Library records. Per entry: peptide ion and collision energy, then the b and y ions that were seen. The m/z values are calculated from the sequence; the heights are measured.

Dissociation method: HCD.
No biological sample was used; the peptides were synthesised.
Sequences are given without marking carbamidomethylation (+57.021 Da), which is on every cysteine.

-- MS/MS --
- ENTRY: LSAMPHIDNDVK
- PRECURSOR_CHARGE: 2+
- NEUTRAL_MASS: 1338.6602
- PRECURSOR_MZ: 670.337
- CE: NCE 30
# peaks
    (147.113) 22 = y1
    (201.123) 7 = b2
    (246.181) 34 = y2
    (272.160) 29 = b3
    (403.201) 3 = b4
    (420.714) 10 = y7^2+
    (469.241) 46 = y8^2+
    (475.251) 8 = y4
    (534.761) 8 = y9^2+
    (547.750) 1 = b10^2+
    (570.279) 9 = y10^2+
    (590.278) 12 = y5
    (613.795) 12 = y11^2+
    (637.313) 4 = b6
    (703.362) 14 = y6
    (750.397) 4 = b7
    (840.421) 12 = y7
    (865.424) 5 = b8
    (937.474) 100 = y8
    (1068.514) 5 = y9
    (1094.494) 24 = b10
    (1139.551) 7 = y10
    (1193.562) 7 = b11
    (1226.583) 3 = y11

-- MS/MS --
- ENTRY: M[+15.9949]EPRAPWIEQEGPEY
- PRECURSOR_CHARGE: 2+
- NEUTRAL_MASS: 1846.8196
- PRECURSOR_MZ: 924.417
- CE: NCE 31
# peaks
    (182.081) 3 = y1
    (277.085) 8 = b2
    (311.124) 9 = y2
    (408.177) 100 = y3
    (442.708) 3 = b7^2+
    (465.198) 57 = y4
    (499.250) 6 = b8^2+
    (530.239) 11 = b4
    (563.771) 8 = b9^2+
    (594.241) 13 = y5
    (601.276) 26 = b5
    (627.800) 8 = b10^2+
    (692.322) 9 = b11^2+
    (698.329) 5 = b6
    (720.832) 6 = b12^2+
    (722.299) 10 = y6
    (769.359) 4 = b13^2+
    (786.378) 4 = y13^2+
    (884.408) 29 = b7
    (997.492) 52 = b8
    (1126.535) 42 = b9
    (1247.558) 4 = y10
    (1254.594) 33 = b10
    (1383.636) 54 = b11
    (1440.658) 48 = b12
    (1571.749) 8 = y13

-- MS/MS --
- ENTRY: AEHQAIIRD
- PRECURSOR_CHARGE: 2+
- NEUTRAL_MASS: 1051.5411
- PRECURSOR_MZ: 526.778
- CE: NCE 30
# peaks
    (201.087) 4 = b2
    (290.146) 7 = y2
    (338.146) 21 = b3
    (403.230) 6 = y3
    (426.738) 100 = y7^2+
    (460.259) 7 = b8^2+
    (466.204) 10 = b4
    (491.259) 7 = y8^2+
    (516.314) 11 = y4
    (537.242) 5 = b5
    (587.351) 34 = y5
    (650.326) 4 = b6
    (715.410) 40 = y6
    (763.410) 2 = b7
    (852.469) 9 = y7

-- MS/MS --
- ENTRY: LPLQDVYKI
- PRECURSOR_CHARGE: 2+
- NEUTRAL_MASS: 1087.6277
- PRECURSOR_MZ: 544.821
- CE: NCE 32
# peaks
    (132.102) 12 = y1
    (211.144) 32 = b2
    (260.197) 26 = y2
    (324.228) 4 = b3
    (423.260) 12 = y3
    (439.753) 2 = y7^2+
    (452.287) 4 = b4
    (479.274) 4 = b8^2+
    (488.279) 100 = y8^2+
    (522.329) 6 = y4
    (567.314) 11 = b5
    (637.356) 13 = y5
    (666.382) 15 = b6
    (765.414) 31 = y6
    (829.445) 11 = b7
    (878.498) 36 = y7
    (957.540) 5 = b8
    (975.551) 30 = y8

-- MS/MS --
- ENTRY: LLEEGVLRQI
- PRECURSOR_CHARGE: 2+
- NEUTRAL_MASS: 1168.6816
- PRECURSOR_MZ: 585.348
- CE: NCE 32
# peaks
    (132.102) 2 = y1
    (227.175) 59 = b2
    (260.160) 3 = y2
    (356.218) 12 = b3
    (416.262) 24 = y3
    (485.261) 2 = b4
    (519.801) 1 = b9^2+
    (528.806) 1 = y9^2+
    (529.346) 42 = y4
    (542.282) 2 = b5
    (628.414) 10 = y5
    (641.350) 2 = b6
    (685.436) 65 = y6
    (814.478) 56 = y7
    (910.536) 5 = b8
    (943.521) 100 = y8
    (1038.594) 1 = b9
    (1056.605) 13 = y9

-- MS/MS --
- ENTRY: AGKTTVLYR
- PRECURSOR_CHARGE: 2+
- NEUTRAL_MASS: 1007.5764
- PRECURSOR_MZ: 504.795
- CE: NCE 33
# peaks
    (175.119) 18 = y1
    (257.161) 7 = b3
    (338.182) 6 = y2
    (358.208) 11 = b4
    (440.766) 7 = y7^2+
    (451.266) 14 = y3
    (469.277) 11 = y8^2+
    (550.335) 19 = y4
    (651.382) 47 = y5
    (752.430) 100 = y6
    (880.525) 5 = y7

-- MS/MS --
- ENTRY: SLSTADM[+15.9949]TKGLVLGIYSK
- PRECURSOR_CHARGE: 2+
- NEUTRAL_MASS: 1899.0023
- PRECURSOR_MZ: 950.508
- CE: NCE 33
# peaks
    (147.113) 37 = y1
    (201.123) 33 = b2
    (234.145) 66 = y2
    (288.155) 6 = b3
    (397.208) 100 = y3
    (460.240) 6 = b5
    (510.292) 33 = y4
    (561.279) 4 = b11^2+
    (567.314) 45 = y5
    (575.267) 6 = b6
    (663.378) 4 = y12^2+
    (680.398) 42 = y6
    (695.866) 7 = b14^2+
    (756.411) 11 = y14^2+
    (779.466) 17 = y7
    (806.934) 29 = y15^2+
    (850.450) 26 = y16^2+
    (892.550) 4 = y8
    (949.572) 52 = y9
    (951.445) 5 = b9
    (1008.467) 4 = b10
    (1077.667) 19 = y10
    (1121.551) 20 = b11
    (1178.714) 12 = y11
    (1220.619) 11 = b12
    (1390.725) 27 = b14
    (1440.777) 6 = y13
    (1503.809) 5 = b15

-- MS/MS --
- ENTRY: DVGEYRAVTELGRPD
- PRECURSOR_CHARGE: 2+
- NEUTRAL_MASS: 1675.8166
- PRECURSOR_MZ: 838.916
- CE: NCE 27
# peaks
    (215.103) 2 = b2
    (231.098) 11 = y2
    (272.124) 1 = b3
    (444.220) 2 = y4
    (557.304) 13 = y5
    (638.836) 29 = y11^2+
    (686.347) 2 = y6
    (720.331) 2 = b6
    (723.870) 41 = b13^2+
    (731.868) 3 = y13^2+
    (772.397) 7 = b14^2+
    (781.402) 100 = y14^2+
    (787.394) 3 = y7
    (886.463) 2 = y8
    (890.437) 2 = b8
    (957.500) 4 = y9
    (1120.527) 7 = b10
    (1233.611) 2 = b11

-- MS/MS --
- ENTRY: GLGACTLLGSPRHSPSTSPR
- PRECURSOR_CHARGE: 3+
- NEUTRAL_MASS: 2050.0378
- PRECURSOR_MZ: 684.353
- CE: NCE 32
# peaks
    (171.113) 24 = b2
    (175.119) 14 = y1
    (228.134) 36 = b3
    (272.172) 3 = y2
    (299.171) 14 = b4
    (459.202) 3 = b5
    (561.294) 16 = y10^2+
    (604.810) 11 = y11^2+
    (633.321) 93 = y12^2+
    (644.336) 10 = y6
    (673.334) 9 = b7
    (689.863) 88 = y13^2+
    (731.368) 4 = y7
    (746.405) 63 = y14^2+
    (796.929) 84 = y15^2+
    (868.427) 14 = y8
    (876.944) 92 = y16^2+
    (912.463) 20 = y17^2+
    (940.973) 100 = y18^2+

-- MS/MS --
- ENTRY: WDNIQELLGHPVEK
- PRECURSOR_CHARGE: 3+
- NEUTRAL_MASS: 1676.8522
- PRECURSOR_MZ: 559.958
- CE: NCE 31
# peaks
    (147.113) 21 = y1
    (276.155) 13 = y2
    (302.114) 20 = b2
    (305.171) 11 = y5^2+
    (333.682) 14 = y6^2+
    (375.224) 3 = y3
    (390.224) 16 = y7^2+
    (416.156) 18 = b3
    (446.766) 4 = y8^2+
    (472.277) 93 = y4
    (511.287) 7 = y9^2+
    (529.241) 11 = b4
    (575.317) 12 = y10^2+
    (609.336) 14 = y5
    (631.859) 13 = y11^2+
    (666.357) 100 = y6
    (688.880) 16 = y12^2+
    (746.394) 38 = y13^2+
    (779.441) 60 = y7
    (786.342) 11 = b6
    (892.525) 36 = y8
    (1021.568) 30 = y9
    (1149.626) 15 = y10